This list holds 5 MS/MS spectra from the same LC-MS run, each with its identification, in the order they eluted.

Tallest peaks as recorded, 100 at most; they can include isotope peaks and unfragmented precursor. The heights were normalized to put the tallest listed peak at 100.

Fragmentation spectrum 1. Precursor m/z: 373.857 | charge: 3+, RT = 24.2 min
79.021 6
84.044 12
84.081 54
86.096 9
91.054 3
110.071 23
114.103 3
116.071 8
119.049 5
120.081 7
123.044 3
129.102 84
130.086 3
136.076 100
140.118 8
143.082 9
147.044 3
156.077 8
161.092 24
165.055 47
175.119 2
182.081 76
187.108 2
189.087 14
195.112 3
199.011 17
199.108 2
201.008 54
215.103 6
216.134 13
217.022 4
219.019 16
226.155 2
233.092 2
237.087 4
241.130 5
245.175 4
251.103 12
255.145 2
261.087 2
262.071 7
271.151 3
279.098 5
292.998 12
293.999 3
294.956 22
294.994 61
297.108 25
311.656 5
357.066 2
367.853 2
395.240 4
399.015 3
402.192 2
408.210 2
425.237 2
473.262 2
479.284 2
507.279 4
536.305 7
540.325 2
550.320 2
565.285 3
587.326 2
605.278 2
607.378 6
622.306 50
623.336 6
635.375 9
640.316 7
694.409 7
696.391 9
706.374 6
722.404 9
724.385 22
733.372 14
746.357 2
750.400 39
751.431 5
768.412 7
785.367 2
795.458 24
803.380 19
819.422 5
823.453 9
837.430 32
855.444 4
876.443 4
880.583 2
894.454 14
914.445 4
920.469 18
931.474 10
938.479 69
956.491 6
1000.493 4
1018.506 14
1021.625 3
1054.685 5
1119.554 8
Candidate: TSKGGRHVDY
Probability correct: 0.99
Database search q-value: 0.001 | Taxon: Homo sapiens | Order not fixed by the main ion series: G5-R6
Annotation:
mz,ion
182.081,y1
297.108,y2
746.357,y6
803.380,y7
402.192,y7²⁺
931.474,y8
1018.506,y9
189.087,b2
587.326,b6
724.385,b7
823.453,b8
938.479,b9
279.098,y2-H2O
785.367,y7-H2O
914.445,y8-NH3
1000.493,y9-H2O
706.374,b7-H2O
920.469,b9-H2O
161.092,a2
696.391,a7
795.458,a8
367.853,precursor-H2O³⁺
1119.554,precursor
271.151,internal-GGR
408.210,internal-GGRH
84.081,Imm-K-NH3
110.071,Imm-H
136.076,Imm-Y

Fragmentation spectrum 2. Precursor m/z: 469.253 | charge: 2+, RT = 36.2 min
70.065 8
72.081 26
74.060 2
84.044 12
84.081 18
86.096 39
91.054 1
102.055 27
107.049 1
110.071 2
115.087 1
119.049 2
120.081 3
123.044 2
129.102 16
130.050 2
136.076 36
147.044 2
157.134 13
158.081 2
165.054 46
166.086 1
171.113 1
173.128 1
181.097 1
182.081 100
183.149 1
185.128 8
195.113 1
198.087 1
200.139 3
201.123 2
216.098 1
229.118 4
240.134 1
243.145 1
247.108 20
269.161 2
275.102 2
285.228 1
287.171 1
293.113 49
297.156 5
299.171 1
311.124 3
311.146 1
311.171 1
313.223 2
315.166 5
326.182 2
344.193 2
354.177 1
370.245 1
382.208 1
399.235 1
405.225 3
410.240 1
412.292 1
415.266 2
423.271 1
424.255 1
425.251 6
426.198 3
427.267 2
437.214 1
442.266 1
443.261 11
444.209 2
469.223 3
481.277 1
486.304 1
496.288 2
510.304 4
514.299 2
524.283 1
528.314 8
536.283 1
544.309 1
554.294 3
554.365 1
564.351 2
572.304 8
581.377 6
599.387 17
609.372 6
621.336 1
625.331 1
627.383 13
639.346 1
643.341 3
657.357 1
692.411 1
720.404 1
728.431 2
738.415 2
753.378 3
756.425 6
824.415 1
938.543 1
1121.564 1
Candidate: LAKGGTVEY
Probability correct: 0.99
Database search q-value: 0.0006 | Taxon: Homo sapiens | Order not fixed by the main ion series: none
Annotation:
mz,ion
182.081,y1
311.124,y2
753.378,y7
824.415,y8
185.128,b2
313.223,b3
370.245,b4
427.267,b5
528.314,b6
627.383,b7
756.425,b8
293.113,y2-H2O
410.240,b5-NH3
510.304,b6-H2O
609.372,b7-H2O
738.415,b8-H2O
157.134,a2
285.228,a3
599.387,a7
728.431,a8
173.128,internal-TV-CO
198.087,internal-GGT-H2O
200.139,internal-AK
201.123,internal-TV
216.098,internal-GGT
229.118,internal-VE
243.145,internal-KGG
315.166,internal-GGTV
344.193,internal-KGGT
72.081,Imm-V
74.060,Imm-T
84.044,Imm-E-H2O
84.081,Imm-K-NH3
86.096,Imm-L/I
102.055,Imm-E
136.076,Imm-Y

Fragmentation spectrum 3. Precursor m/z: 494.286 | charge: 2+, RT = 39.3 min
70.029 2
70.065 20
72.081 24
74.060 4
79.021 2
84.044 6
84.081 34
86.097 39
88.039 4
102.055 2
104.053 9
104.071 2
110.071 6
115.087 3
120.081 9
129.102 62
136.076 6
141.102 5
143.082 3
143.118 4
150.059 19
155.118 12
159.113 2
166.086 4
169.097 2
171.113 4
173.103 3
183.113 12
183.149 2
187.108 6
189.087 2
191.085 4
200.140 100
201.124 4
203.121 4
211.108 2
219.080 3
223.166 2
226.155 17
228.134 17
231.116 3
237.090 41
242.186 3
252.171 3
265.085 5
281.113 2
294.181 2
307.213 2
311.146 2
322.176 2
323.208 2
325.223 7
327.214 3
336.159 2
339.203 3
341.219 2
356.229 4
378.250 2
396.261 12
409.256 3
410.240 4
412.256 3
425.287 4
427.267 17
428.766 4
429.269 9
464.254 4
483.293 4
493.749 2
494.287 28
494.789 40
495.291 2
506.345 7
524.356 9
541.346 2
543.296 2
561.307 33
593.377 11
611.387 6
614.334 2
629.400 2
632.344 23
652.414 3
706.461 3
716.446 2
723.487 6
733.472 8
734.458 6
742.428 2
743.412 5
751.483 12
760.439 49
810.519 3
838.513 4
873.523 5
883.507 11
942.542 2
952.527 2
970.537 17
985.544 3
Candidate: NIKAPKVSM
Probability correct: 0.99
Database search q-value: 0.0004 | Taxon: Homo sapiens | Order not fixed by the main ion series: none
Annotation:
mz,ion
150.059,y1
237.090,y2
336.159,y3
464.254,y4
561.307,y5
632.344,y6
760.439,y7
873.523,y8
228.134,b2
356.229,b3
427.267,b4
652.414,b6
751.483,b7
838.513,b8
219.080,y2-H2O
543.296,y5-H2O
614.334,y6-H2O
742.428,y7-H2O
743.412,y7-NH3
211.108,b2-NH3
339.203,b3-NH3
409.256,b4-H2O
410.240,b4-NH3
733.472,b7-H2O
734.458,b7-NH3
200.140,a2
723.487,a7
810.519,a8
494.287,precursor²⁺
141.102,internal-AP-CO
159.113,internal-VS-CO
169.097,internal-AP
187.108,internal-VS
226.155,internal-PK
242.186,internal-IK
325.223,internal-PKV
396.261,internal-APKV
412.256,internal-PKVS
425.287,internal-KAPK
70.065,Imm-P
72.081,Imm-V
84.081,Imm-K-NH3
86.097,Imm-L/I
104.053,Imm-M

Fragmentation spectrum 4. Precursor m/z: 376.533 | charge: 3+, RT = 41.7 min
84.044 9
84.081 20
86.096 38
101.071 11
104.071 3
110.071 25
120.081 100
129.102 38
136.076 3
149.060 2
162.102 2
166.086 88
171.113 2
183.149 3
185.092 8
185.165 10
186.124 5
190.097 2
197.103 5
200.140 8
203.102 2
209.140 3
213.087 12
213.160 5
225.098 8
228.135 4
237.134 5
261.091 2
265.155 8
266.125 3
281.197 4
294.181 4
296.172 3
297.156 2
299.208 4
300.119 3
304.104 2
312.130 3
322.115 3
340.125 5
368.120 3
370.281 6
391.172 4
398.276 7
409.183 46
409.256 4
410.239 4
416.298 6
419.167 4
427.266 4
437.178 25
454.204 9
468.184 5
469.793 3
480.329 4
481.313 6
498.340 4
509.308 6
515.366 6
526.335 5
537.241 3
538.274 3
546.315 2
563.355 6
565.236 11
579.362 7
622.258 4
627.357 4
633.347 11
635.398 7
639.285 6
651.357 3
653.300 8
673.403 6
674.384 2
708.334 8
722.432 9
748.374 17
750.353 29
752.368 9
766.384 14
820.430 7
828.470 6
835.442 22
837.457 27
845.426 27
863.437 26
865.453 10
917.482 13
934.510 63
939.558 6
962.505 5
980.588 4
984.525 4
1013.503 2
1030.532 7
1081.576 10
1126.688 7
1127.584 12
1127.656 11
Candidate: PDSHQGKLVF
Probability correct: 0.99
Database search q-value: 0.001 | Taxon: Homo sapiens | Order not fixed by the main ion series: none
Annotation:
mz,ion
166.086,y1
265.155,y2
563.355,y5
828.470,y7
1030.532,y9
213.087,b2
300.119,b3
437.178,b4
565.236,b5
622.258,b6
750.353,b7
863.437,b8
962.505,b9
674.384,y6-NH3
1013.503,y9-NH3
419.167,b4-H2O
845.426,b8-H2O
185.092,a2
409.183,a4
537.241,a5
835.442,a8
934.510,a9
1127.584,precursor
185.165,internal-LV-CO
186.124,internal-GK
197.103,internal-SH-CO
213.160,internal-LV
225.098,internal-SH
266.125,internal-HQ
299.208,internal-GKL
322.115,internal-DSH-H2O
340.125,internal-DSH
398.276,internal-GKLV
427.266,internal-QGKL
468.184,internal-DSHQ
84.044,Imm-Q-NH3
84.081,Imm-K-NH3
86.096,Imm-L/I
101.071,Imm-Q
110.071,Imm-H
120.081,Imm-F

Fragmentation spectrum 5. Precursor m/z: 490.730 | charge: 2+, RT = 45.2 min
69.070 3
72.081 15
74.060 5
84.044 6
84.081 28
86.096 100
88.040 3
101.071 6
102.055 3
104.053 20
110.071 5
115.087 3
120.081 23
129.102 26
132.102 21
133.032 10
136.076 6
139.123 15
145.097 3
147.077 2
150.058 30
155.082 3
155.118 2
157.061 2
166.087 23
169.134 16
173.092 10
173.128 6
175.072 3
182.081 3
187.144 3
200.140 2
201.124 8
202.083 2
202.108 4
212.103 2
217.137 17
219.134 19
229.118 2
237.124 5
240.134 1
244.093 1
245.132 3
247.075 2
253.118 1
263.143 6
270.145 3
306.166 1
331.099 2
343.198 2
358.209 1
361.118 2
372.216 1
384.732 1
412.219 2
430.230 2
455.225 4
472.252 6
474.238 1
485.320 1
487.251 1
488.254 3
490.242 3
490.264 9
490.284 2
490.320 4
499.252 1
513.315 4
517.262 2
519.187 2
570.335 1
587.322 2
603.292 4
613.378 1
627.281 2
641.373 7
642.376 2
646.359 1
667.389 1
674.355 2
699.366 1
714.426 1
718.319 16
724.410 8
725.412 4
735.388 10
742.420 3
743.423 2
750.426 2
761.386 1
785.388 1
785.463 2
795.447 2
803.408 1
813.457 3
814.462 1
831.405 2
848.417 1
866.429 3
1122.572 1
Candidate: KASANMDLM
Probability correct: 0.99
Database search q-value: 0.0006 | Taxon: Homo sapiens | Order not fixed by the main ion series: K1-A2, S3-A4
Annotation:
mz,ion
150.058,y1
263.143,y2
200.140,b2
358.209,b4
472.252,b5
603.292,b6
718.319,b7
831.405,b8
245.132,y2-H2O
270.145,b3-NH3
455.225,b5-NH3
803.408,a8
361.118,internal-NMD
84.081,Imm-K-NH3
86.096,Imm-L/I
88.040,Imm-D
104.053,Imm-M

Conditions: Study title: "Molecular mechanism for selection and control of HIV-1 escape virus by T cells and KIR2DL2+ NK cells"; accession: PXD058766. The study's record names Homo sapiens and Human immunodeficiency virus 1. HLA class I-peptide complexes immunoprecipitated with W6/32 from infected cells, acid-eluted, RP-HPLC pre-fractionated into odd/even pools; nanoLC C18 60 min gradient, Q Exactive HF-X DDA, HCD. Conditions of this sample: strain: CD4.221-C*12:02; material: B lymphoblastoid cells; treatment: HIV-1 NL4-3 PolV472A infection; genotype: virus Pol V472A mutant; time: 3 days post infection; extract: HLA class I peptides (W6/32 immunoprecipitation); fraction: even fraction pool. No protease digestion was performed before the peptides were measured.